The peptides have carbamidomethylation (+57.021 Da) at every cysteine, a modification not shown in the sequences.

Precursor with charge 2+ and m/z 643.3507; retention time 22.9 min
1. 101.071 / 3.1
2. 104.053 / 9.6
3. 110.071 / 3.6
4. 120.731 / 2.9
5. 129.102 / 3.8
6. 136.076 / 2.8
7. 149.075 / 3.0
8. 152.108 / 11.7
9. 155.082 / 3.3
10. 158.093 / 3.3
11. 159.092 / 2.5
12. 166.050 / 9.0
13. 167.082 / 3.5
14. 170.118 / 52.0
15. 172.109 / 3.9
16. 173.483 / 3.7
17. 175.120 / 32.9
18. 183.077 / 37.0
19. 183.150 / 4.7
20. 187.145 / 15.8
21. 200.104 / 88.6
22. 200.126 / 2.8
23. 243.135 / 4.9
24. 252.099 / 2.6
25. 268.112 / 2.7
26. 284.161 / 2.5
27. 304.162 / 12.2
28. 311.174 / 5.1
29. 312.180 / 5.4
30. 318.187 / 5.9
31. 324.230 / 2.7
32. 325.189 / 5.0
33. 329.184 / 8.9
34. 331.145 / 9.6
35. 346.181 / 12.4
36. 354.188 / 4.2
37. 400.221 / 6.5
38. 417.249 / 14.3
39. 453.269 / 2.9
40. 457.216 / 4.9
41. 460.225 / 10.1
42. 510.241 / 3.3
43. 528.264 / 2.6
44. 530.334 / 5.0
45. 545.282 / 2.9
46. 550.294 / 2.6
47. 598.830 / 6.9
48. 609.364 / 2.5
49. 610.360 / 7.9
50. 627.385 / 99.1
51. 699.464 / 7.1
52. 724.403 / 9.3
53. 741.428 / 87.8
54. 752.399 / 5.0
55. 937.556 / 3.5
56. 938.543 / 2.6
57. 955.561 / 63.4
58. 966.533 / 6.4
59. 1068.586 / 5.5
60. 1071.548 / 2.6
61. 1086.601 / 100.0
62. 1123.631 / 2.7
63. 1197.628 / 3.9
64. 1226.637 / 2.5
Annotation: [(101.071, "immonium Q"), (104.053, "immonium M"), (158.093, "y(1)-NH3"), (172.109, "a(2)"), (175.120, "y(1)"), (183.077, "b(2)-NH3"), (200.104, "b(2)"), (243.135, "internal LE"), (304.162, "y(2)"), (318.187, "internal MK(+86.04)-CO"), (324.230, "internal PIL"), (325.189, "internal NPI"), (329.184, "internal K(+86.04)N"), (331.145, "b(3)"), (346.181, "internal MK(+86.04)"), (400.221, "y(3)-NH3"), (417.249, "y(3)"), (460.225, "internal MK(+86.04)N"), (530.334, "y(4)"), (545.282, "b(4)"), (598.830, "y(9)-H2O^2+"), (610.360, "y(5)-NH3"), (627.385, "y(5)"), (724.403, "y(6)-NH3"), (741.428, "y(6)"), (937.556, "y(7)-H2O"), (938.543, "y(7)-NH3"), (955.561, "y(7)"), (1068.586, "y(8)-H2O"), (1086.601, "y(8)"), (1197.628, "y(9)-NH3")]
Peptide matches: {"AQMK(+86.04)NPILER": "90%"}
PTMs: hydroxyisobutyrylation on K4
Elemental formula: C55H96N16O17S
Calculated mass: 1284.6860 Da
Observed mass: 1284.687 Da
Residues the ladder does not order: A1-Q2

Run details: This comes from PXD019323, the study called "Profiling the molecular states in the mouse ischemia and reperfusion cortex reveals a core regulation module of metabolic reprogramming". The analysed material came from Mus musculus. Enzyme: trypsin. Instrument and fragmentation method: Q Exactive Plus, HCD.